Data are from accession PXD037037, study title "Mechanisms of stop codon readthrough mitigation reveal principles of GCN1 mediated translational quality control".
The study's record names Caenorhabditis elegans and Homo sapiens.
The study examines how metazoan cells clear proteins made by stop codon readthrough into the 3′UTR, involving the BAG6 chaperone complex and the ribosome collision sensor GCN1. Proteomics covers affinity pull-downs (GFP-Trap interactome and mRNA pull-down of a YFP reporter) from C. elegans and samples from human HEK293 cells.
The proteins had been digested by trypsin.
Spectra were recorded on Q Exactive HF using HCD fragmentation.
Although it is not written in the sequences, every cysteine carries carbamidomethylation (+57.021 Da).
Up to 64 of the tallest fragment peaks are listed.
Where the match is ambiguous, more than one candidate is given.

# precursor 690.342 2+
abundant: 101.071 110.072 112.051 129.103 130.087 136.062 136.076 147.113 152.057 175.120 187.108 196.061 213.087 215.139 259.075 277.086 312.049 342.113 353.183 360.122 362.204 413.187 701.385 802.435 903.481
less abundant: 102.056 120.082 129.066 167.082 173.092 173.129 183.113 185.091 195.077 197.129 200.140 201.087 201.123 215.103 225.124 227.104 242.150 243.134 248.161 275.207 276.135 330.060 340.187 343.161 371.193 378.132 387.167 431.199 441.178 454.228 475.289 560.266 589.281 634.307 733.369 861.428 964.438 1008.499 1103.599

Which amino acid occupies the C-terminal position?
K, lysine.

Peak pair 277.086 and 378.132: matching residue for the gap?
A gap of 101.046 fits threonine (T), residue mass 101.048.

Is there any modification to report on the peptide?
Yes, it bears oxidation on M2.

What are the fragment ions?
147.113,y1
248.161,y2
362.204,y3
475.289,y4
701.385,y6
802.435,y7
903.481,y8
1103.599,y10
277.086,b2
378.132,b3
129.103,y1-18
130.087,y1-17
213.087,b2-64
259.075,b2-18
360.122,b3-18
102.056,a1
340.187,internal PEI
454.228,internal PEIN

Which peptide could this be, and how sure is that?
EM[Oxidation]TVTTPEINTK
Estimated probability: 0.99
Not ruled out: none in contention
Likely also present: ELQFQVDEDKK (2+, m/z 689.85): b2 243.134, y2 275.207, b3 371.193, y5 634.307, y7 861.428, y8 1008.499